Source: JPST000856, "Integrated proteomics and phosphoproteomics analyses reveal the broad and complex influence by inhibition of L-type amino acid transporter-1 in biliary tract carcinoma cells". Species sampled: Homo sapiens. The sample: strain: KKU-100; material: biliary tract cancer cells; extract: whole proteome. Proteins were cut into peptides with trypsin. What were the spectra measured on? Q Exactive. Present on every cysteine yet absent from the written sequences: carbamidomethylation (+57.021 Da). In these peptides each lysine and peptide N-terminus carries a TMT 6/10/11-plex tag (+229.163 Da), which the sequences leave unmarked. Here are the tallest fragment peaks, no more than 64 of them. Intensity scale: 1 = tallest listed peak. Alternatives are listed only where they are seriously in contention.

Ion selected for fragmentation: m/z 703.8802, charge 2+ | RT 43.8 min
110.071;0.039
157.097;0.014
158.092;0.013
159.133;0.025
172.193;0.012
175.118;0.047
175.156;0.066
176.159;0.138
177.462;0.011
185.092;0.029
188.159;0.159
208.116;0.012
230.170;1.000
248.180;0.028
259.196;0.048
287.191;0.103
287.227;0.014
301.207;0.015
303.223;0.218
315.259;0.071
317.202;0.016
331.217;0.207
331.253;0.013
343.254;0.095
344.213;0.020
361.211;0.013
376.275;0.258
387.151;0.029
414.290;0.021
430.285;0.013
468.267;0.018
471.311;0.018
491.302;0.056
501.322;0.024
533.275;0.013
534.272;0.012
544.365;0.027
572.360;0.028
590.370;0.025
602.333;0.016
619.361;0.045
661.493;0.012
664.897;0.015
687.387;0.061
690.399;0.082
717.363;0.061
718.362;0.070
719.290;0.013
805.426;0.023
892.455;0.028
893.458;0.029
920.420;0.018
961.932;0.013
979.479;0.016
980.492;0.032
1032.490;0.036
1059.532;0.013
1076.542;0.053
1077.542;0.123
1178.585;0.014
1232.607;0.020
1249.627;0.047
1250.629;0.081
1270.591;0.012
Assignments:
m/z 230.170: tag ion
m/z 303.223: a1
m/z 331.217: b1
m/z 376.275: y1
m/z 387.151: internal PSSD
m/z 491.302: y2
m/z 602.333: b4
m/z 619.361: y3
m/z 690.399: y4
m/z 717.363: b5
m/z 805.426: y5
m/z 892.455: y6
m/z 893.458: y6+i
m/z 979.479: y7
m/z 1076.542: y8
Likeliest peptide: TPSSDAQDK
Estimated confidence: 99%
Close rivals: n/a
Molecular formula: C53[13C]8H101N13[15N]2O22 | Theoretical neutral mass: 1405.7455 Da | Precursor error: +0.3 ppm | Share of listed intensity explained: 54% | Protein: Translin-associated protein X (TSNAX, Q99598) | Residues: 165-173